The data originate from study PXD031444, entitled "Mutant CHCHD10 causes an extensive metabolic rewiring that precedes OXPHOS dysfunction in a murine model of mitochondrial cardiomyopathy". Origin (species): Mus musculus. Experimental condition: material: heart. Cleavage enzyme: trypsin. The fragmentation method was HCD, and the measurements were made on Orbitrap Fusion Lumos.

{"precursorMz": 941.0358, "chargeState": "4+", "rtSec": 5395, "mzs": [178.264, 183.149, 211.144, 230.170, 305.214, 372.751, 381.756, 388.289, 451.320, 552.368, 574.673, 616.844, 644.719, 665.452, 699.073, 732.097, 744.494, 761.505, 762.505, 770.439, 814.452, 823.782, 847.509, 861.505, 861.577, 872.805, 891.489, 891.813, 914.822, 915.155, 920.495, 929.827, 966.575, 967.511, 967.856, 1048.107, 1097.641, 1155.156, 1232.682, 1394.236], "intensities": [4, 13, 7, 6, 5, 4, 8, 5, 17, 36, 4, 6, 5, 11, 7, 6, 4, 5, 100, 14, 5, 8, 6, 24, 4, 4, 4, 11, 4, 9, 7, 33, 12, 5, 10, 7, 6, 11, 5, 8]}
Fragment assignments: 183.149 = int. PI-CO | 211.144 = int. PI | 305.214 = cleaved tag | 372.751 = y4-H2O++ | 381.756 = y4++ | 451.320 = y1 | 552.368 = y2 | 574.673 = b10+++ | 616.844 = b8++ | 644.719 = b12+++ | 665.452 = y3 | 699.073 = b13+++ | 732.097 = b14+++ | 744.494 = y4-H2O | 762.505 = y4 | 770.439 = b15+++ | 823.782 = b16+++ | 861.505 = b10++ | 861.577 = y5 | 872.805 = b17+++ | 891.489 = b5 | 891.813 = b18+++ | 929.827 = b19+++ | 966.575 = b12++ | 1048.107 = b13++ | 1097.641 = b14++ | 1155.156 = b15++ | 1232.682 = b8 | 1394.236 = b19++
Ranked matches:
1. (+304.21)-SRDVEVLEGK(+304.21)PIYVDC(+57.02)FGNLVPLTK(+304.21) | confident
Modified residues: a TMTpro tag on the N-terminus, a TMTpro tag on K10, carbamidomethylation on C16 and a TMTpro tag on K25; Molecular formula: C152[13C]21H281N35[15N]6O48S; Protein: Ankyrin-2 (Ank2, Q8C8R3); Protein's organism: Mus musculus; Order taken from the database: S1-E5, V6-E8, G9-K10, P11-I12